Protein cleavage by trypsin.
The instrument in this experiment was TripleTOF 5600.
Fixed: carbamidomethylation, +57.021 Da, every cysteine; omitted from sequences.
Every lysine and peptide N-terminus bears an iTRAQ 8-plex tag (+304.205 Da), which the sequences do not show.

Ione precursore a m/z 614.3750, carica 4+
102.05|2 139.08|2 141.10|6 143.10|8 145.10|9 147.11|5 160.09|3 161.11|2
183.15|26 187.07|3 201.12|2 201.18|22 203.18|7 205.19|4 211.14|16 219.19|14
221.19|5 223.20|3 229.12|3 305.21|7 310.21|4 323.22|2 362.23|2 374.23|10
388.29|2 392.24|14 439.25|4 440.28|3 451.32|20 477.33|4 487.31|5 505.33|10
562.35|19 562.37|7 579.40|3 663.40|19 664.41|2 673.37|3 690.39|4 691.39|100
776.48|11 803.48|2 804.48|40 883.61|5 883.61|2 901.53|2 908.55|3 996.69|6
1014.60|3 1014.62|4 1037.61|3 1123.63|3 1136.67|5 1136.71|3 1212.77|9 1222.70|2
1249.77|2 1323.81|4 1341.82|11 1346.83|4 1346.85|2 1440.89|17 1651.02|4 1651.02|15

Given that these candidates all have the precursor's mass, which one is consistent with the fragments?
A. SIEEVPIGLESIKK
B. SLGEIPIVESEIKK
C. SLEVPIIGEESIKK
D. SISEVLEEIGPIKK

Option B, SLGEIPIVESEIKK. Matched b and y ions by option: 6 for A, 14 for B, 7 for C and 5 for D.

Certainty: almost certain
Fragment assignments:
ion	m/z
immonium E	102.05
internal IP-CO	183.15
internal GE	187.07
internal VE-CO	201.12
internal IP	211.14
internal VE	229.12
intact tag	305.21
internal PIV	310.21
b1+	392.24
internal PIVE	439.25
y1+	451.32
a2+	477.33
b2-H2O+	487.31
b2+	505.33
b3+	562.35
a4+	663.40
b4-H2O+	673.37
b4+	691.39
a5+	776.48
b5+	804.48
y2+	883.61
b6+	901.53
y3+	996.69
b7+	1014.62
y5+	1212.77
y6-H2O+	1323.81
y6+	1341.82
y7+	1440.89
y9+	1651.02